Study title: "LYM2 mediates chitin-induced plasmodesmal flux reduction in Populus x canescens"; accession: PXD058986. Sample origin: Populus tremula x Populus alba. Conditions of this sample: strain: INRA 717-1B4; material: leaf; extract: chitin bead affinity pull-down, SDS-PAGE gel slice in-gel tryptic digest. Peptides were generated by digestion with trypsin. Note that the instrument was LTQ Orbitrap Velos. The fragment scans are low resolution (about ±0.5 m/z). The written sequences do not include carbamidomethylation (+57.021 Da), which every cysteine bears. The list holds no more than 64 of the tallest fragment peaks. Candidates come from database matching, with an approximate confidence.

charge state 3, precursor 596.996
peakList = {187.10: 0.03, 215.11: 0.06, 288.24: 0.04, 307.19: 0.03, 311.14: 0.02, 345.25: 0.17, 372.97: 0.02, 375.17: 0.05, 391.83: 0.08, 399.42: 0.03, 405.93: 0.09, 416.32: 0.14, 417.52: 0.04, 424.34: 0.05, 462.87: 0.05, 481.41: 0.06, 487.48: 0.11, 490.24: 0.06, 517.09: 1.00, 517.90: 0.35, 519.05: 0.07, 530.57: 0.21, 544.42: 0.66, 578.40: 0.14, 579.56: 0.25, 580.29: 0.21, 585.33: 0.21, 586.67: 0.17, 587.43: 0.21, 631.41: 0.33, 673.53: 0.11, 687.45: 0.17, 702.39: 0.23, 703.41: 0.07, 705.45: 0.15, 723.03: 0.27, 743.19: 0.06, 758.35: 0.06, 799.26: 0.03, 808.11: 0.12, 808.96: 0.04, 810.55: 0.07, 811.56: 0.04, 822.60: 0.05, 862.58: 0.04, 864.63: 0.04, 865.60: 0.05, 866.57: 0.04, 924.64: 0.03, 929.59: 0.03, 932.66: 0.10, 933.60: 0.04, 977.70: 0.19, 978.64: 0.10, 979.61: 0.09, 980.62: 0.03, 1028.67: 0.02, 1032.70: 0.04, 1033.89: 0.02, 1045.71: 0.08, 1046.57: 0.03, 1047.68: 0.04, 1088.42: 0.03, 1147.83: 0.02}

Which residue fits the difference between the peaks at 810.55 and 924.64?
The residue matching the gap of 114.09 is asparagine (N), residue mass 114.04.

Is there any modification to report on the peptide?
No reportable modification.

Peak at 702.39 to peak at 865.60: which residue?
They sit 163.21 apart, and that matches tyrosine (Y) (residue mass 163.06).

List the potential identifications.
GRDILVGVNYASGAAGIR
P(correct): 99%
Alternatives: none close

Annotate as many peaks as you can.
288.24 y2, 311.14 b3-H2O, 345.25 y3, 405.93 b8^2, 416.32 y4, 417.52 y4 iso1, 462.87 b9^2, 487.48 y5, 490.24 y10^2, 544.42 y6, 578.40 y17^3, 580.29 b11^2, 631.41 y7, 687.45 b14^2, 702.39 y8, 703.41 y8 iso1, 723.03 b15^2, 808.11 b17^2, 810.55 b8, 811.56 b8 iso1, 865.60 y9, 924.64 b9

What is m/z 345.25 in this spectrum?
That peak, m/z 345.25, is y3: the last 3 residues (GIR), charge 1+.

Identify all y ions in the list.
y2, y3, y4, y5, y6, y7, y8, y9, y10 and y17.